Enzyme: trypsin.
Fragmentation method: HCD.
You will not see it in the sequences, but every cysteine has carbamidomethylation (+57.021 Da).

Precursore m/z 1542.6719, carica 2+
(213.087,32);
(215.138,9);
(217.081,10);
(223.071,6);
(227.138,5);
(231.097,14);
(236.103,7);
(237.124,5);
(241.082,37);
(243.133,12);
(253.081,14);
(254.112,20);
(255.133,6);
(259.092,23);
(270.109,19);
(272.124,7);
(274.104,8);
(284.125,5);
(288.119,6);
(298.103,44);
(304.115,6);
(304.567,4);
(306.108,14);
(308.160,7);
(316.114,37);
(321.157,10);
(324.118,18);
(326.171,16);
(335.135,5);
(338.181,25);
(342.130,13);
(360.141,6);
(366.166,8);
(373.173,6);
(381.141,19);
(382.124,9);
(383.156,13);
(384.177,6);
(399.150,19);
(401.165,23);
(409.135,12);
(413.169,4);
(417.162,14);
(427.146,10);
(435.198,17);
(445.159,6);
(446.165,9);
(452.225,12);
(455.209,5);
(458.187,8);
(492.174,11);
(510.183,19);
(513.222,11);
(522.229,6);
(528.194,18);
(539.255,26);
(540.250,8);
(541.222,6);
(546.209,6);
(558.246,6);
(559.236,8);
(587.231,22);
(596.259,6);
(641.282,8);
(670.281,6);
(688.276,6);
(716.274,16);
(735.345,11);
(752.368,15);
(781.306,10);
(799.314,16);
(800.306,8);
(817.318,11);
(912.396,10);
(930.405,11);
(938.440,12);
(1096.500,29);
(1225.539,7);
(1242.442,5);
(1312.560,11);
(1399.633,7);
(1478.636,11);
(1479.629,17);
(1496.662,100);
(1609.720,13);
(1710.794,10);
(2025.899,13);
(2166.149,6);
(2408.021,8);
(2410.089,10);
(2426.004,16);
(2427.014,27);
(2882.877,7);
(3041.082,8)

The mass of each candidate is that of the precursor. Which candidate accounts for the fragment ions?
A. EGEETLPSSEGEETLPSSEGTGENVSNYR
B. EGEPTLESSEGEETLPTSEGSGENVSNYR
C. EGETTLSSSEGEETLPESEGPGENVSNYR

Pick A, EGEETLPSSEGEETLPSSEGTGENVSNYR.

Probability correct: 0.99
Fragment annotation:
213.087: int. ET-H2O
215.138: int. TL
217.081: int. SE
231.097: int. ET
241.082: int. EE-H2O
254.112: int. PSS-H2O
259.092: int. EE
272.124: int. PSS
274.104: int. SEG
288.119: a_3+
298.103: b_3-H2O+
304.115: int. SSE
316.114: b_3+
321.157: y_2-NH3+
338.181: y_2+
342.130: int. EET-H2O
360.141: int. EET
401.165: int. PSSE
417.162: a_4+
427.146: b_4-H2O+
435.198: y_3-NH3+
445.159: b_4+
452.225: y_3+
458.187: int. PSSEG
522.229: y_4-NH3+
528.194: b_5-H2O+
539.255: y_4+
546.209: b_5+
559.236: int. PSSEGT
587.231: int. PSSEGE
641.282: b_6-H2O+
735.345: y_6-NH3+
752.368: y_6+
912.396: b_9-H2O+
930.405: b_9+
938.440: y_8+
1096.500: y_10+
1225.539: y_11+
1312.560: y_12+
1399.633: y_13+
1478.636: y_14-H2O+
1479.629: y_14-NH3+
1496.662: y_14+
1609.720: y_15+
1710.794: y_16+
2025.899: y_19+
2408.021: y_23-H2O+